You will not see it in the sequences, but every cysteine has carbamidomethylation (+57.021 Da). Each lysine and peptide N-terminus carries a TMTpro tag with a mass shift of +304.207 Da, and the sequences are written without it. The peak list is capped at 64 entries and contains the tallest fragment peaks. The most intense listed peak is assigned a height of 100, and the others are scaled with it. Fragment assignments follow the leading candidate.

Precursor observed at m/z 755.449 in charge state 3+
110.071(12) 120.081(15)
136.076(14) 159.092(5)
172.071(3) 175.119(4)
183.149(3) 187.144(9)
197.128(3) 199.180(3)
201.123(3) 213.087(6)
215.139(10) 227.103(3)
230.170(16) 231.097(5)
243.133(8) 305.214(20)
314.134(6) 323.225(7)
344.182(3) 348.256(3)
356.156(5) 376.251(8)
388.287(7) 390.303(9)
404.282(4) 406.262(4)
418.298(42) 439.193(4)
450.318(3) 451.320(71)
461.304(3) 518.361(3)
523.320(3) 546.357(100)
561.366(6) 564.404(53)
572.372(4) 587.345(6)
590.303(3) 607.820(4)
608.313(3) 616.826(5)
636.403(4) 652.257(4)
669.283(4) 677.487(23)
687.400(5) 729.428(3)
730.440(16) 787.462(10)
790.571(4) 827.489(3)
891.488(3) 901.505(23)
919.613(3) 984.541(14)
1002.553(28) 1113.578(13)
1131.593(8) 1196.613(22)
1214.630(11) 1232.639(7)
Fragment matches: 172.071 = int(GN), 187.144 = int(TL-CO), 197.128 = int(TL-H2O), 213.087 = int(TE-H2O), 215.139 = int(TL), 231.097 = int(TE), 243.133 = int(LE), 305.214 = tag ion, 344.182 = int(ETL), 356.156 = int(PSGN), 390.303 = a1, 418.298 = b1, 451.320 = y1, 518.361 = a2, 546.357 = b2, 564.404 = y2, 677.487 = y3, 730.440 = b4, 787.462 = b5, 790.571 = y4, 901.505 = b6, 919.613 = y5, 984.541 = b7-H2O, 1002.553 = b7, 1113.578 = b8-H2O, 1131.593 = b8, 1214.630 = b9-H2O, 1232.639 = b9
Potential peptides:
#1 IQPSGNTETLELLIK, 99%
Molecular formula: C89[13C]14H176N20[15N]4O31; Bonds covered: 13 of 14; From protein: Poly(A) RNA polymerase, mitochondrial (Mtpap, Q9D0D3); Location: 431-445; Neutral mass: 2263.325 Da; Residues whose order the peaks leave open: P3-S4

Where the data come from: This one is from Mus musculus. Experimental condition: material: chondrocytes; extract: total protein (unenriched); fraction: 08. The proteins had been digested by trypsin. Spectra were acquired on Orbitrap Fusion Lumos.